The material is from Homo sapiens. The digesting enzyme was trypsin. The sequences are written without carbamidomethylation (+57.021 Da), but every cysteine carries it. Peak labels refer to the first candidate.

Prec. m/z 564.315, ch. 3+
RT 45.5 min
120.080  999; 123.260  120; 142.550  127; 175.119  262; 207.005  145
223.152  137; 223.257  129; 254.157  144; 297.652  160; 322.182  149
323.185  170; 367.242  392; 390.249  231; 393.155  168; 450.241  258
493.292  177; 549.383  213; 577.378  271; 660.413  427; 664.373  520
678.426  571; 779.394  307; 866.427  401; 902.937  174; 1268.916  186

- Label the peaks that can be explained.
  * 175.119 = y1
* 322.182 = y2
* 450.241 = y3
* 664.373 = y5
* 779.394 = y6
* 866.427 = y7
* 254.157 = b2
* 367.242 = b3
* 577.378 = b5
* 678.426 = b6
* 660.413 = b6-H2O
* 549.383 = a5
* 120.080 = Imm-F

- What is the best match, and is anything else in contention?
  RPLPLTFSDTLQFR
Confidence in the match: very high

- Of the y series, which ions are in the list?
  y1, y2, y3, y5, y6 and y7.

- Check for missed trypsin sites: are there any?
  Zero.

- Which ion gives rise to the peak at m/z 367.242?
  At m/z 367.242 the ion is b3, which denotes the first 3 residues (RPL), charge 1+.

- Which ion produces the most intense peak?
  The signal at m/z 120.080 corresponds to Imm-F, namely the immonium ion of phenylalanine.